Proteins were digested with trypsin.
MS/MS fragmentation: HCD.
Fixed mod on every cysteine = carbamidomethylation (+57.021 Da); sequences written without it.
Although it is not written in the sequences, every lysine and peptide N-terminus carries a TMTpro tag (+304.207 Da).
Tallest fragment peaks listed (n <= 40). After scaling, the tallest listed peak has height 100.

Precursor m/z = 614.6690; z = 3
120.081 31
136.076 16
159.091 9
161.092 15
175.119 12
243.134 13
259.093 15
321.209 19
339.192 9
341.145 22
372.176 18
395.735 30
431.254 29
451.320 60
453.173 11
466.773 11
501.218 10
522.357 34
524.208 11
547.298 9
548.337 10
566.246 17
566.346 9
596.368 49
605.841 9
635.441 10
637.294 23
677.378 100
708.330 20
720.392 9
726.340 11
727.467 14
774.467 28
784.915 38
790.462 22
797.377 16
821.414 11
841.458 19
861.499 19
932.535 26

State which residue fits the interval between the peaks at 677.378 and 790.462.
A difference of 113.084 is observed; it matches leucine or isoleucine (L/I), residue mass 113.084.

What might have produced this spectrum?
1. TAAELAAIAGEHELAA - confident

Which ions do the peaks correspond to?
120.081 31 unknown
136.076 16 unknown
159.091 9 unknown
161.092 15 y2
175.119 12 unknown
243.134 13 unknown
259.093 15 unknown
321.209 19 unknown
339.192 9 unknown
341.145 22 unknown
372.176 18 unknown
395.735 30 unknown
431.254 29 unknown
451.320 60 unknown
453.173 11 int. GEHE
466.773 11 unknown
501.218 10 unknown
522.357 34 unknown
524.208 11 unknown
547.298 9 unknown
548.337 10 b3
566.246 17 unknown
566.346 9 unknown
596.368 49 unknown
605.841 9 unknown
635.441 10 unknown
637.294 23 unknown
677.378 100 b4
708.330 20 y7-H2O
720.392 9 b12++
726.340 11 y7
727.467 14 unknown
774.467 28 unknown
784.915 38 b13++
790.462 22 b5
797.377 16 y8
821.414 11 unknown
841.458 19 b14++
861.499 19 b6
932.535 26 b7

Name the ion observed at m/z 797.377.
It is y8 at m/z 797.377: the last 8 residues (AGEHELAA), charge 1+.

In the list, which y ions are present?
y2, y7 and y8.

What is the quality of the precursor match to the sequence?
Calc. m/z 614.6691, error -0.2 ppm.